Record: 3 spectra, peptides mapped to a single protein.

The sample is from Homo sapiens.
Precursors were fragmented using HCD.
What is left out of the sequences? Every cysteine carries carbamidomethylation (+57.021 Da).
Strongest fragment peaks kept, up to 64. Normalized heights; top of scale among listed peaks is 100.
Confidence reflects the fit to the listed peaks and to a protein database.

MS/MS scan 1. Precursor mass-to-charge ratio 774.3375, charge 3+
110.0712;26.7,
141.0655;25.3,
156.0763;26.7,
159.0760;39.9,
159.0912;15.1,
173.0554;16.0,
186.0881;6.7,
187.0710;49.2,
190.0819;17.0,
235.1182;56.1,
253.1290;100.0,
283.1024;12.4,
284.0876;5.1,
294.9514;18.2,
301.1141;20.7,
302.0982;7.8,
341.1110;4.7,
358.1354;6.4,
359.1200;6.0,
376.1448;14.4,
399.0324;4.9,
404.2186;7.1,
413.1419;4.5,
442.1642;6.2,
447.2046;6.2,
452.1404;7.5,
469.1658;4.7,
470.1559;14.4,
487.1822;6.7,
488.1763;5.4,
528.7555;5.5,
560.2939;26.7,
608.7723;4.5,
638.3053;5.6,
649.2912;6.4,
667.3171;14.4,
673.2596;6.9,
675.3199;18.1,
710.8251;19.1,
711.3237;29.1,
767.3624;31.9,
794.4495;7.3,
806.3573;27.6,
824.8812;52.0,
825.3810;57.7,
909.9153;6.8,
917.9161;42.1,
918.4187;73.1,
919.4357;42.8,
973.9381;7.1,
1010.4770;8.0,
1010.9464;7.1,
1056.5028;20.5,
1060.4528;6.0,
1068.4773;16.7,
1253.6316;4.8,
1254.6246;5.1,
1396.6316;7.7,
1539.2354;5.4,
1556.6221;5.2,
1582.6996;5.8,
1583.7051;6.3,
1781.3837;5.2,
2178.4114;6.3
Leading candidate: GEDGQWDLSNYHLMDLGHPH
Probability correct: 99%
Next best: none found
Assignments:
156.08 y1
253.13 y2
447.20 y4
560.29 y5
675.32 y6
806.36 y7
919.44 y8
1056.50 y9
528.76 y9^2
667.32 y11^2
710.83 y12^2
767.36 y13^2
824.88 y14^2
917.92 y15^2
187.07 b2
302.10 b3
359.12 b4
487.18 b5
673.26 b6
235.12 y2-H2O
284.09 b3-H2O
341.11 b4-H2O
469.17 b5-H2O
470.16 b5-NH3
159.08 a2
173.06 int DG
186.09 int GQ
301.11 int DGQ
110.07 imm. H
159.09 imm. W
711.32 y12^2+i
825.38 y14^2+i
918.42 y15^2+i

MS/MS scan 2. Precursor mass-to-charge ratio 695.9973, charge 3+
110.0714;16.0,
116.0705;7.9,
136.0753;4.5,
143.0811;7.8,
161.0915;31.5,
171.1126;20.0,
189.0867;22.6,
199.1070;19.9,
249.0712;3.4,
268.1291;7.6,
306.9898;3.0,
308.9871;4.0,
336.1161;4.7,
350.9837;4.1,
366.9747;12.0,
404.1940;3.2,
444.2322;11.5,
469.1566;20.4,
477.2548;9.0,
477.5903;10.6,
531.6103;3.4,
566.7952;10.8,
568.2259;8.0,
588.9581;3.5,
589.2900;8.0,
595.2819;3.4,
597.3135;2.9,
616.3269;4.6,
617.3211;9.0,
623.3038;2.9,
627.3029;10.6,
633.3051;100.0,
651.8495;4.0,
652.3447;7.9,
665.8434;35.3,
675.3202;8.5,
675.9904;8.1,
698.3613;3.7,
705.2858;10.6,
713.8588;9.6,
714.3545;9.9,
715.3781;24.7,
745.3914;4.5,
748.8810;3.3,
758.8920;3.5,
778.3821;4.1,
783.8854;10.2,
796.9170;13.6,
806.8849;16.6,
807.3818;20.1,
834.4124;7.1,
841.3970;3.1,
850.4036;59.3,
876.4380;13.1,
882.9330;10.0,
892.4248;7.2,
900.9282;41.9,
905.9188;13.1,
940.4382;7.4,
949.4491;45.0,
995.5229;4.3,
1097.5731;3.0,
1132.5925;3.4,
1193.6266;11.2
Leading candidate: TSPTSGEGARPGGIIHVYGDD
Probability correct: 99%
Next best: none found
Assignments:
249.07 y2
469.16 y4
568.23 y5
705.29 y6
713.86 y14^2
778.38 y15^2
806.88 y16^2
850.40 y17^2
900.93 y18^2
949.45 y19^2
633.31 y19^3
189.09 b2
841.40 y17-H2O^2
892.42 y18-NH3^2
940.44 y19-H2O^2
268.13 b3-H2O
161.09 a2
336.12 int YGD
110.07 imm. H
136.08 imm. Y
714.35 y14^2+i
807.38 y16^2+i

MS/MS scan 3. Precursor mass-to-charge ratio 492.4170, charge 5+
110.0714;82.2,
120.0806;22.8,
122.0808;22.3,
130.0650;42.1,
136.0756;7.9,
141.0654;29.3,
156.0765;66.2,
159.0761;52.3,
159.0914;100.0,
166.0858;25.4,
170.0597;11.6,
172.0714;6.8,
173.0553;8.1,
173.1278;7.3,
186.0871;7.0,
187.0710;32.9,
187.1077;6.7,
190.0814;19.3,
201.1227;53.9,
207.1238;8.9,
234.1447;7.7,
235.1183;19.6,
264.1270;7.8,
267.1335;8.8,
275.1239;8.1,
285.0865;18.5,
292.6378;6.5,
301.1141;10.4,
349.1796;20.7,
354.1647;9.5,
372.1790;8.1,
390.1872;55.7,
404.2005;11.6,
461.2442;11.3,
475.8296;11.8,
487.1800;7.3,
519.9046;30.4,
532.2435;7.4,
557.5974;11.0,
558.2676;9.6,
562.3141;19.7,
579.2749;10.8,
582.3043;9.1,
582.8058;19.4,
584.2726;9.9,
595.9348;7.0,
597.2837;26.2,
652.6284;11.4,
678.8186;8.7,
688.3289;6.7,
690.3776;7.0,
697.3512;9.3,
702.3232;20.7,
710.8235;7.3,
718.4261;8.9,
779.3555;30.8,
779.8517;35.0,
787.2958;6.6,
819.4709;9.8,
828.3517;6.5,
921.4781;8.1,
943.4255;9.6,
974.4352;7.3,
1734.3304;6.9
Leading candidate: GEDGQWDLSNYHLMDLGHPHH
Probability correct: 99%
Next best: none found
Assignments:
156.08 y1
390.19 y3
264.13 y4^2
584.27 y5
292.64 y5^2
697.35 y6
349.18 y6^2
943.43 y8
597.28 y10^2
678.82 y11^2
779.36 y13^2
519.90 y13^3
557.60 y14^3
187.07 b2
487.18 b5
275.12 y2-H2O
372.18 y3-H2O
159.08 a2
173.06 int DG
173.13 int LS-CO
186.09 int GQ
201.12 int LS
207.12 int HP-CO
235.12 int HP
301.11 int DGQ
110.07 imm. H
136.08 imm. Y
159.09 imm. W
779.85 y13^2+i

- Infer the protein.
  C-Jun-amino-terminal kinase-interacting protein 3 (MAPK8IP3, Q9UPT6).

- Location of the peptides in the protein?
  GEDGQWDLSNYHLMDLGHPH (1027-1046), GEDGQWDLSNYHLMDLGHPHH (1027-1047), TSPTSGEGARPGGIIHVYGDD (1190-1210).

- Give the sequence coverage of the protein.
  42 of its 1336 residues (3%).